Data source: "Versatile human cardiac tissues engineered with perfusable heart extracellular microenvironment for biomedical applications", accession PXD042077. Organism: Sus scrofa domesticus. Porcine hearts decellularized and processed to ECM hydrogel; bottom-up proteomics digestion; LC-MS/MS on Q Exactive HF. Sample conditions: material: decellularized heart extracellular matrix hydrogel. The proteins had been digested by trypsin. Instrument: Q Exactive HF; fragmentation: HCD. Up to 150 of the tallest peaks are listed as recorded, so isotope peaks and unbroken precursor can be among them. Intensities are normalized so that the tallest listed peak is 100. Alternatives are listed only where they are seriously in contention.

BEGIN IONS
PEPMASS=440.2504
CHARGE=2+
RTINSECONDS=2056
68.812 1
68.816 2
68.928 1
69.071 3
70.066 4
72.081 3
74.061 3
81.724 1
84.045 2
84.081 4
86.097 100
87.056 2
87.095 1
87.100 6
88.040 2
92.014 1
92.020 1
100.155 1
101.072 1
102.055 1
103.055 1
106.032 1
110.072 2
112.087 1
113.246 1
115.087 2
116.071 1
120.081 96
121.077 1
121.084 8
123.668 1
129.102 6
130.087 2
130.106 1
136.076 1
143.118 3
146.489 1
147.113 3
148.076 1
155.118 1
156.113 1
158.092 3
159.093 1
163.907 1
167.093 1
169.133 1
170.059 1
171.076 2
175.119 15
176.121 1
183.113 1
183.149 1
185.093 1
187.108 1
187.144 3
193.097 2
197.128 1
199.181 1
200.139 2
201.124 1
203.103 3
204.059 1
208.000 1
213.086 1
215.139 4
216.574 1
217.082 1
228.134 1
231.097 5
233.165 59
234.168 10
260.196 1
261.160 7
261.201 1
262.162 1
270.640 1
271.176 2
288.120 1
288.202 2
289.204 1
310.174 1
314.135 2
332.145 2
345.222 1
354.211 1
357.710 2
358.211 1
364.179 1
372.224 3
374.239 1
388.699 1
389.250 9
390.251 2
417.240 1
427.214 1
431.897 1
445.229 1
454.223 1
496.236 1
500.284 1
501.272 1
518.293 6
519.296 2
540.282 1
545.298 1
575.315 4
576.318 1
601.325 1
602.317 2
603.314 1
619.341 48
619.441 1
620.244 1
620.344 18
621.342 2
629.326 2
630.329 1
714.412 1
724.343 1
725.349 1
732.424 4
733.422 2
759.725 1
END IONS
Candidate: FITETLR
ID confidence: 0.99
Modifications: none
Molecular formula: C40H66N10O12
Cleavages seen: 6 of 6
Stretches of unproven order: none
Annotated peaks: y1 = 175.12, y2 = 288.20, y3 = 389.25, y4 = 518.29, y5 = 619.34, y5++ = 310.17, y6 = 732.42, b2 = 261.16, y1-NH3 = 158.09, y2-NH3 = 271.18, y3-NH3 = 372.22, y4-H2O = 500.28, y4-NH3 = 501.27, y5-H2O = 601.33, y5-NH3 = 602.32, y6-H2O = 714.41, y6-H2O++ = 357.71, a2 = 233.17, int(IT-CO) = 187.14, int(IT-H2O) = 197.13, int(TE-CO) = 203.10, int(TE-H2O) = 213.09, int(IT) = 215.14, int(TE) = 231.10, int(TET-H2O) = 314.14, int(TET) = 332.15, int(ITET) = 445.23, immonium T = 74.06, immonium E-H2O = 84.05, immonium L/I = 86.10, immonium E = 102.06, immonium R-NH3 = 112.09, immonium F = 120.08, immonium L/I 13C = 87.10, immonium F 13C = 121.08, y1 13C = 176.12, a2 13C = 234.17, b2 13C = 262.16, y2 13C = 289.20, y6-H2O++ 13C = 358.21, y3 13C = 390.25, y4 13C = 519.30, y5 13C = 620.34, y5 13C2 = 621.34, y6 13C = 733.42